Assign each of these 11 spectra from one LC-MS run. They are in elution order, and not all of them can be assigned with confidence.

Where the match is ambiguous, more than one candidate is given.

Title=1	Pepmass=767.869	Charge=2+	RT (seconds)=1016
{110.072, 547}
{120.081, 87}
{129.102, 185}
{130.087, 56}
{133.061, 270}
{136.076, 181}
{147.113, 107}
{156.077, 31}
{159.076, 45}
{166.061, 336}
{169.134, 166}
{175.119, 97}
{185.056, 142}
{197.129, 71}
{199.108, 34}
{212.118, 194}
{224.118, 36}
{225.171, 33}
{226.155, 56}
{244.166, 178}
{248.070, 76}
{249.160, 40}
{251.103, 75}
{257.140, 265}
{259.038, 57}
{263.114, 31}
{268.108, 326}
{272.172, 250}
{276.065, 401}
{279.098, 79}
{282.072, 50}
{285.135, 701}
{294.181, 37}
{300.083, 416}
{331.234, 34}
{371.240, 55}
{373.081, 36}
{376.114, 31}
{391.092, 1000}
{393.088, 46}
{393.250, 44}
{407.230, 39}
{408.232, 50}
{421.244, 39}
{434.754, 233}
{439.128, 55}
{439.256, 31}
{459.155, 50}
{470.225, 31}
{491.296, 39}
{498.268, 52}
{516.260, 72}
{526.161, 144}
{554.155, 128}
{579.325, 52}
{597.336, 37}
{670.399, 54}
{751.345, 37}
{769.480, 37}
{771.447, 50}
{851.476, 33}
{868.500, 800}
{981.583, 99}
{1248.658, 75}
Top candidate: DC(cam)DYLPTGNKVPR, probability 0.99
Modified residues: carbamidomethylation on C2
Theoretical neutral mass: 1533.7246 Da
Marked peaks:
m/z 136.08: imm. Y
m/z 175.12: y1
m/z 248.07: a2
m/z 272.17: y2
m/z 276.07: b2
m/z 371.24: y3
m/z 373.08: b3-H2O
m/z 391.09: b3
m/z 434.75: y8^2
m/z 439.13: internal C(cam)DY
m/z 491.30: y9^2
m/z 498.27: internal PTGNK
m/z 526.16: a4
m/z 554.16: b4
m/z 597.34: internal PTGNKV
m/z 670.40: y6
m/z 771.45: y7
m/z 851.48: y8-NH3
m/z 868.50: y8
m/z 981.58: y9

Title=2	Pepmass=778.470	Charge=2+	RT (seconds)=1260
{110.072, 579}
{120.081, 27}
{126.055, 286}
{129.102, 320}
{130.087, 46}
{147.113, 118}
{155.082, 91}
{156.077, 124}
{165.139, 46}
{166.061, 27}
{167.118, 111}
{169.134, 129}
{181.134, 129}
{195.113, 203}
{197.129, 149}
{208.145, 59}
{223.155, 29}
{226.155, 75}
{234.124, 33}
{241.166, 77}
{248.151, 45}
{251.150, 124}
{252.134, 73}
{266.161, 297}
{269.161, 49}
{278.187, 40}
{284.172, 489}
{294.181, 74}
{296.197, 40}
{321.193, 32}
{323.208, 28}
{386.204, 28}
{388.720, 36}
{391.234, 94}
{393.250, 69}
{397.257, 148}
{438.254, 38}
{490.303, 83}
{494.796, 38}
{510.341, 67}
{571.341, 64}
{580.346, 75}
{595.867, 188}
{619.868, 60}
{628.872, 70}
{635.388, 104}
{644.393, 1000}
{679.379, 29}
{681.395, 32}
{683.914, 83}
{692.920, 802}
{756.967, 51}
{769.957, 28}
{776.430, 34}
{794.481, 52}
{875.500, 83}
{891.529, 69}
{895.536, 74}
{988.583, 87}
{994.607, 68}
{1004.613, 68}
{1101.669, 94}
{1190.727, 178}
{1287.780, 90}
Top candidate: (carb)-KPPPVVTNAVIIHK, probability 0.90
Modified residues: carbamylation on the N-terminus
Theoretical neutral mass: 1554.9246 Da
Marked peaks:
m/z 110.07: imm. H
m/z 129.10: y1-H2O
m/z 130.09: y1-NH3
m/z 147.11: y1
m/z 167.12: internal PP-CO
m/z 169.13: internal PV-CO
m/z 195.11: internal PP
m/z 197.13: internal PV
m/z 241.17: a2
m/z 251.15: b2-H2O
m/z 252.13: b2-NH3
m/z 266.16: y2-H2O
m/z 269.16: b2
m/z 284.17: y2
m/z 294.18: internal PPV
m/z 296.20: internal PVV
m/z 386.20: internal VTNA
m/z 391.23: internal PPPV
m/z 393.25: internal PPVV
m/z 397.26: y3
m/z 490.30: internal PPPVV
m/z 510.34: y4
m/z 571.34: b11-H2O^2
m/z 580.35: b11^2
m/z 595.87: y11^2
m/z 635.39: y12-H2O^2
m/z 644.39: y12^2
m/z 683.91: y13-H2O^2
m/z 692.92: y13^2
m/z 769.96: prec-NH3^2
m/z 794.48: y7
m/z 895.54: y8
m/z 994.61: y9
m/z 1190.73: y11
m/z 1287.78: y12

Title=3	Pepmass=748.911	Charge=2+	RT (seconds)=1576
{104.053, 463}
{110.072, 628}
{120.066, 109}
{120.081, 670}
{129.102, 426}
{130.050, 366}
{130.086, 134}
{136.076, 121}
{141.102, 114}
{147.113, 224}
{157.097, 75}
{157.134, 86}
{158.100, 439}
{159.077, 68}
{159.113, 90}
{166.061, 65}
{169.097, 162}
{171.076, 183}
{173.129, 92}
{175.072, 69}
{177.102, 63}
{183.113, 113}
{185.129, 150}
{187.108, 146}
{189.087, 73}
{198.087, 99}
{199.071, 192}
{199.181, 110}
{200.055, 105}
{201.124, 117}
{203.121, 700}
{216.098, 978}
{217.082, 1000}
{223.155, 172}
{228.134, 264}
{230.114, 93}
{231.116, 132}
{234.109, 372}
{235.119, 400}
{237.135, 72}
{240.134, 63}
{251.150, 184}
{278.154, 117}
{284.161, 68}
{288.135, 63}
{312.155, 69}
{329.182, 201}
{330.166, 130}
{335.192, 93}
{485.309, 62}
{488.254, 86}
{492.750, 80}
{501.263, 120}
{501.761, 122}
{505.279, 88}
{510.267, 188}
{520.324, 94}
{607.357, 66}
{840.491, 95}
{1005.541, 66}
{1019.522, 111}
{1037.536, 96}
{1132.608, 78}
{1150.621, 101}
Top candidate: VGLLHSQNTSLINT, probability 0.50; alternatively VGLLHSQNTSLLNT, probability 0.50
Mass alone cannot separate the I and L versions.
Marked peaks, taking the likeliest candidate:
m/z 110.07: imm. H
m/z 120.07: y1
m/z 129.10: a2
m/z 157.10: b2
m/z 216.10: y2-H2O
m/z 217.08: y2-NH3
m/z 234.11: y2
m/z 329.18: y3-H2O
m/z 330.17: y3-NH3
m/z 510.27: b10-H2O^2
m/z 520.32: b5
m/z 607.36: b6
m/z 1019.52: b10-H2O
m/z 1037.54: b10
m/z 1132.61: b11-H2O
m/z 1150.62: b11

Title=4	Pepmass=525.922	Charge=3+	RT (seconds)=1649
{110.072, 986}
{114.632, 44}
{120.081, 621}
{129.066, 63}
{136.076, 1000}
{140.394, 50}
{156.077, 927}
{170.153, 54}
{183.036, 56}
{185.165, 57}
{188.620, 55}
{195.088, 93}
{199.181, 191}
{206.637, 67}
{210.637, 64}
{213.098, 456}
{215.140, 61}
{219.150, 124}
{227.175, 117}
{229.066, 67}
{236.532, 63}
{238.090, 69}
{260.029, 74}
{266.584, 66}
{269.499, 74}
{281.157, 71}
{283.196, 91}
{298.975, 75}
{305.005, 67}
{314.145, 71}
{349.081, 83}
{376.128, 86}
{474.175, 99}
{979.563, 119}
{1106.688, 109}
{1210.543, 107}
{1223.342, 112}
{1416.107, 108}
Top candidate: LLENYVIEQC(cam)TGH, probability 0.75
Marked peaks:
m/z 110.07: imm. H
m/z 136.08: imm. Y
m/z 156.08: y1
m/z 195.09: y2-H2O
m/z 199.18: a2
m/z 213.10: y2
m/z 227.18: b2
m/z 314.15: y3
m/z 474.18: y4

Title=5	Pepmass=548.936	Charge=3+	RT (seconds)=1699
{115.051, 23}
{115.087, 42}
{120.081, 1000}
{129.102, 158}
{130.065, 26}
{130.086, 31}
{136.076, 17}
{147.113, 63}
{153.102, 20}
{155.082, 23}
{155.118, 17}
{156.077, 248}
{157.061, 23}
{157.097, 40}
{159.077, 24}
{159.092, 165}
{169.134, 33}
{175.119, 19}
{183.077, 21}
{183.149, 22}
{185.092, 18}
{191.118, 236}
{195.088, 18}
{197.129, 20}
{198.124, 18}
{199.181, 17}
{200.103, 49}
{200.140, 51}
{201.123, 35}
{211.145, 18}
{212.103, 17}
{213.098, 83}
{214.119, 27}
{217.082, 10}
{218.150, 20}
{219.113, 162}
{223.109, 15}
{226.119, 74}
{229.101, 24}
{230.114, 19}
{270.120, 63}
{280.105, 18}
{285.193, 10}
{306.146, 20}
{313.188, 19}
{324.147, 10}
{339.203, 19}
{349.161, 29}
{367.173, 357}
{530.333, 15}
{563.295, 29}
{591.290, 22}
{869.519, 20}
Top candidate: FASPQLDHWPVPGGH, probability 0.99
Modified residues: none
Theoretical neutral mass: 1643.7845 Da
Marked peaks:
m/z 115.05: internal GG
m/z 120.08: imm. F
m/z 155.08: internal PG
m/z 156.08: y1
m/z 157.10: internal SP-CO
m/z 159.08: internal AS
m/z 159.09: imm. W
m/z 169.13: internal PV-CO
m/z 185.09: internal SP
m/z 191.12: a2
m/z 195.09: y2-H2O
m/z 197.13: internal PV
m/z 198.12: internal PQ-CO
m/z 212.10: internal PGG
m/z 213.10: y2
m/z 219.11: b2
m/z 226.12: internal PQ
m/z 270.12: y3
m/z 306.15: b3
m/z 324.15: internal HW
m/z 339.20: internal PQL
m/z 349.16: y4-H2O
m/z 367.17: y4
m/z 563.30: y6
m/z 591.29: internal PQLDH

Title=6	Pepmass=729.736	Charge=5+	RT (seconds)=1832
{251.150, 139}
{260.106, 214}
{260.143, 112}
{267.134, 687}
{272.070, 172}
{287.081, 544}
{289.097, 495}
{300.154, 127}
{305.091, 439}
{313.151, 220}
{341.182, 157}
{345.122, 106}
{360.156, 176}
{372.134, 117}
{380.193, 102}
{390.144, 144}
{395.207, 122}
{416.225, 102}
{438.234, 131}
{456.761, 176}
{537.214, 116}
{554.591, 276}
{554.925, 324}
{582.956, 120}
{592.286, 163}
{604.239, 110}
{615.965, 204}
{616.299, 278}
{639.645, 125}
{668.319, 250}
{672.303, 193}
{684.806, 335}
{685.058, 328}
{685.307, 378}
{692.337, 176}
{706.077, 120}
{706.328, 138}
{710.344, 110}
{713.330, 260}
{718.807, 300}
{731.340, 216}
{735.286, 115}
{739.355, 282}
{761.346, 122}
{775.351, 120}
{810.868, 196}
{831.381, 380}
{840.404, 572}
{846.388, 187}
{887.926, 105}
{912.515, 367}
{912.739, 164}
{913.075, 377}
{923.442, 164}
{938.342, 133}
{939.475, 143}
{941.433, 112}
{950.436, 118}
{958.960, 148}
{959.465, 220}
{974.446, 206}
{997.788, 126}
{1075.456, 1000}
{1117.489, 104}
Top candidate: GSC(cam)VEAMKPDPKPDGLSEHYDVHADIAAVC(cam)QTF, probability 0.90
Modified residues: carbamidomethylation on C3 and carbamidomethylation on C30
Theoretical neutral mass: 3643.6382 Da
Marked peaks:
m/z 267.13: y2
m/z 287.08: b3-H2O
m/z 300.15: internal VEA
m/z 305.09: b3
m/z 341.18: internal KPD
m/z 372.13: internal C(cam)QT-H2O
m/z 390.14: internal C(cam)QT
m/z 438.23: internal KPDP
m/z 537.21: y4-H2O
m/z 604.24: b6
m/z 735.29: b7
m/z 912.74: b25^3
m/z 913.08: b25^3 M+1
m/z 950.44: b26^3
m/z 997.79: b28^3
m/z 1075.46: b10

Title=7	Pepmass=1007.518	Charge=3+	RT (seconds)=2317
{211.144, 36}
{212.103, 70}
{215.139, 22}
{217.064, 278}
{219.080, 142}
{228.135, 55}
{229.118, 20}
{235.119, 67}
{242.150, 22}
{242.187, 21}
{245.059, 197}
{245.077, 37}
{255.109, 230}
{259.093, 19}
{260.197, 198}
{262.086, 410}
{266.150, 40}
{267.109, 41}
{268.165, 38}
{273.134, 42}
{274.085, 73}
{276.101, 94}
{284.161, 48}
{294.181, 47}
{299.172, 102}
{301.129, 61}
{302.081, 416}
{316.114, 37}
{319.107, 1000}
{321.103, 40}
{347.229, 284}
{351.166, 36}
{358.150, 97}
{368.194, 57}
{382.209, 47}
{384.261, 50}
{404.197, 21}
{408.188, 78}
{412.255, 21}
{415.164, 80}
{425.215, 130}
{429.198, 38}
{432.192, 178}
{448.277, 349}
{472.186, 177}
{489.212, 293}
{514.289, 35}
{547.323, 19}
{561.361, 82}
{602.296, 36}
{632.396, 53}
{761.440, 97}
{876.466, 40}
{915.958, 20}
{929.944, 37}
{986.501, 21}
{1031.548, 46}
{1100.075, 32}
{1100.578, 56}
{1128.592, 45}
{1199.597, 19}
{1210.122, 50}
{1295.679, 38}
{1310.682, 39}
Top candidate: (carb)-M(ox)AGLGLYGHYVRPHVGTYLDEAITSIK, probability 0.85
Modified residues: carbamylation on the N-terminus and oxidation on M1
Theoretical neutral mass: 3019.5226 Da
Marked peaks:
m/z 215.14: internal IT
m/z 228.14: internal GLG
m/z 229.12: internal LD
m/z 235.12: internal PH
m/z 242.15: internal AGL
m/z 242.19: y2-H2O
m/z 245.08: internal DE
m/z 255.11: b3-CH4SO
m/z 260.20: y2
m/z 262.09: b2
m/z 273.13: internal HY-CO
m/z 299.17: internal AGLG
m/z 301.13: internal HY
m/z 316.11: internal DEA
m/z 319.11: b3
m/z 347.23: y3
m/z 358.15: internal YGH
m/z 368.19: b4-CH4SO
m/z 404.20: a4
m/z 425.22: b5-CH4SO
m/z 429.20: internal LDEA
m/z 432.19: b4
m/z 448.28: y4
m/z 489.21: b5
m/z 561.36: y5
m/z 602.30: b6
m/z 632.40: y6
m/z 761.44: y7
m/z 876.47: y8
m/z 1031.55: y18^2
m/z 1100.08: y19^2
m/z 1100.58: y19^2 M+1
m/z 1128.59: y20^2
m/z 1210.12: y21^2
m/z 1310.68: y12

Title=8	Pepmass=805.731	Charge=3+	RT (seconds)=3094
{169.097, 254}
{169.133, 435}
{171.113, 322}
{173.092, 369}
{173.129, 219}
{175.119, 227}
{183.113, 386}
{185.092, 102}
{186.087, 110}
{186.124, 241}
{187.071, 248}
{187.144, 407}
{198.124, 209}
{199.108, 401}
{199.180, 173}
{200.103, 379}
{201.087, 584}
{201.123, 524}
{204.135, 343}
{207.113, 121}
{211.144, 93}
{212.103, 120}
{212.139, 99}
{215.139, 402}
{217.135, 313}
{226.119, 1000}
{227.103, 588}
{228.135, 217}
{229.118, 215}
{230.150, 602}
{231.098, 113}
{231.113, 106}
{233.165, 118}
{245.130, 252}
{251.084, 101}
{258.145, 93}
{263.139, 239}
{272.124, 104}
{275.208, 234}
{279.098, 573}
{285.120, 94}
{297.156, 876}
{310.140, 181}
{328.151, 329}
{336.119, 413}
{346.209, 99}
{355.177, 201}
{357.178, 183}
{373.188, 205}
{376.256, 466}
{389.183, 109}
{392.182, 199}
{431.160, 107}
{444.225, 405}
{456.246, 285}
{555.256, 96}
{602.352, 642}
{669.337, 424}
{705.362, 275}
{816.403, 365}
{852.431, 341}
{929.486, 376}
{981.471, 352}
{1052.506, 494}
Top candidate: FPQPAQFIYDGVAEFCPETKK, probability 0.99
Modified residues: none
Theoretical neutral mass: 2414.1617 Da
Marked peaks:
m/z 217.14: a2
m/z 228.14: internal GVA
m/z 245.13: b2
m/z 272.12: internal DGV
m/z 275.21: y2
m/z 297.16: internal QPA
m/z 310.14: internal PET-H2O
m/z 328.15: internal PET
m/z 336.12: internal YDG
m/z 355.18: b3-H2O
m/z 357.18: internal GVAE
m/z 373.19: b3
m/z 376.26: y3
m/z 392.18: internal IYD
m/z 431.16: internal CPET
m/z 444.23: internal PAQF
m/z 456.25: internal PETK
m/z 602.35: y5
m/z 669.34: b6
m/z 705.36: y6
m/z 816.40: b7
m/z 852.43: y7
m/z 929.49: b8
m/z 981.47: y8
m/z 1052.51: y9

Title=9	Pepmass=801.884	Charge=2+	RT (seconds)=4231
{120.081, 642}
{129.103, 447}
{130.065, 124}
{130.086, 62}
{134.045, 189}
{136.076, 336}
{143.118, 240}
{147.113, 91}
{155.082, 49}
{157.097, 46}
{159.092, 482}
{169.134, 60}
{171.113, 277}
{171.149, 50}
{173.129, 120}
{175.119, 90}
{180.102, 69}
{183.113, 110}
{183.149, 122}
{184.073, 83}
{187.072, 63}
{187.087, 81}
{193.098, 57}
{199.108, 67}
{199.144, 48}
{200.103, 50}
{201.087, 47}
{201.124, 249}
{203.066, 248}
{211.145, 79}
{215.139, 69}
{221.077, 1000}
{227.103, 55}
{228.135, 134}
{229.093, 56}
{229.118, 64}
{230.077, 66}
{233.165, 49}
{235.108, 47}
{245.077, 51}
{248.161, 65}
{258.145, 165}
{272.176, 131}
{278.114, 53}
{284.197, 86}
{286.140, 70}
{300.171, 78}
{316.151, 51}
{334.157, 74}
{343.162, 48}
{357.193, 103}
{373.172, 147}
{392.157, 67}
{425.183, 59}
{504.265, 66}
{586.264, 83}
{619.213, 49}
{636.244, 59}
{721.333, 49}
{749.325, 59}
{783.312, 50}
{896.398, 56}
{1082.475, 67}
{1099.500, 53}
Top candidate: IGGFNNYFWIGLSD, probability 0.90
Modified residues: none
Theoretical neutral mass: 1601.7514 Da
Marked peaks:
m/z 120.08: imm. F
m/z 134.05: y1
m/z 136.08: imm. Y
m/z 143.12: a2
m/z 159.09: imm. W
m/z 171.11: b2
m/z 173.13: internal LS-CO
m/z 183.11: internal LS-H2O
m/z 201.12: internal LS
m/z 203.07: y2-H2O
m/z 221.08: y2
m/z 228.14: b3
m/z 229.09: internal NN
m/z 258.15: internal GLS
m/z 272.18: internal WI-CO
m/z 278.11: internal NY
m/z 284.20: internal IGL
m/z 300.17: internal WI
m/z 316.15: y3-H2O
m/z 334.16: y3
m/z 357.19: b4-H2O
m/z 373.17: y4-H2O
m/z 392.16: internal NNY
m/z 425.18: internal NYF
m/z 504.27: y5
m/z 586.26: b6-NH3
m/z 749.33: b7-NH3
m/z 896.40: b8-NH3
m/z 1082.48: b9-NH3
m/z 1099.50: b9

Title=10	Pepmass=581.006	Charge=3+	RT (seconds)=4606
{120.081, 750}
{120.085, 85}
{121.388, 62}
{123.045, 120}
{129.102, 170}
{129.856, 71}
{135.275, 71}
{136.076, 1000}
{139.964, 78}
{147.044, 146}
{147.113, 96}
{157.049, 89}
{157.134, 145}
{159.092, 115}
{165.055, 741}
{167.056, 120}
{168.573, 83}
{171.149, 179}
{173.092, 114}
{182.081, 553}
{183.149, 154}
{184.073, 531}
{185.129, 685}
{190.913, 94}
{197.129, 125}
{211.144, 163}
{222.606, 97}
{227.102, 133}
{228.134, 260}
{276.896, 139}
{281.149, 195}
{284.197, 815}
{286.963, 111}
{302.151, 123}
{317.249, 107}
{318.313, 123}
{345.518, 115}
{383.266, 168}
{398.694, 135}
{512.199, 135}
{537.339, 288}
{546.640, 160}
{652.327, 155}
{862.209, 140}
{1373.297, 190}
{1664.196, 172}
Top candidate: LAVVPEMAPLVQVLVY, probability 0.85
Modified residues: none
Theoretical neutral mass: 1739.9896 Da
Marked peaks:
m/z 136.08: imm. Y
m/z 157.13: a2
m/z 182.08: y1
m/z 185.13: b2
m/z 281.15: y2
m/z 284.20: b3
m/z 383.27: b4
m/z 537.34: internal PLVQV

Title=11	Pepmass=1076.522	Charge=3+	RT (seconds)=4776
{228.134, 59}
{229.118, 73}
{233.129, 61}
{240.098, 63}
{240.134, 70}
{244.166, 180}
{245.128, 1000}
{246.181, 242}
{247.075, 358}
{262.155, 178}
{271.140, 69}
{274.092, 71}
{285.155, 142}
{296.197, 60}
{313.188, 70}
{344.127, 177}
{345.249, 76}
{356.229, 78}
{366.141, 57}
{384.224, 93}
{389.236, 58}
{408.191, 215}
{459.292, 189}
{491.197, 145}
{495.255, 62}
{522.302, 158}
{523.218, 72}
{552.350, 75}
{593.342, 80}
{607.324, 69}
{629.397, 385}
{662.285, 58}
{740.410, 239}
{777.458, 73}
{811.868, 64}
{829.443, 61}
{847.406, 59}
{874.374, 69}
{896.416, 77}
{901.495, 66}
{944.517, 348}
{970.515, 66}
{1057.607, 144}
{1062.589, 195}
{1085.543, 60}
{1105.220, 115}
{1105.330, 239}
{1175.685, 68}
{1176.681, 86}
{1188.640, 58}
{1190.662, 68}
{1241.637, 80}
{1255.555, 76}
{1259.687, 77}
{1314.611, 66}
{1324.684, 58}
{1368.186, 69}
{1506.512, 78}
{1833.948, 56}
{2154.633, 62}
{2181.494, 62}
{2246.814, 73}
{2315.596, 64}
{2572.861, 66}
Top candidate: DMPFYGGLC(cam)AFMHSGPVVAMIWEGLNVVK isolated at M+2, probability 0.90
Modified residues: carbamidomethylation on C9
Theoretical neutral mass: 3224.5320 Da
Marked peaks:
m/z 228.13: internal GGL
m/z 246.18: y2
m/z 247.08: b2
m/z 285.16: internal GLN
m/z 296.20: internal PVV
m/z 313.19: internal NVV
m/z 344.13: b3
m/z 345.25: y3
m/z 384.22: internal GLNV
m/z 408.19: internal PFY
m/z 459.29: y4
m/z 491.20: b4
m/z 629.40: y6
m/z 944.52: y8
m/z 1057.61: y9
m/z 1188.64: y10
m/z 1259.69: y11
m/z 1368.19: y25^2

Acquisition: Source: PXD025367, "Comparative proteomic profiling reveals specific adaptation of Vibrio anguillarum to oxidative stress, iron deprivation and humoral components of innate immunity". The study examines how the fish pathogen Vibrio anguillarum adapts its proteome to conditions mimicking vibriosis: growth phase, oxidative stress, iron limitation and exposure to salmon serum (complement). Cell pellets and secretomes were profiled by label-free proteomics. Sample conditions: organism: Vibrio anguillarum. The peptides result from digestion with trypsin. MS/MS on Q Exactive, fragmentation by HCD.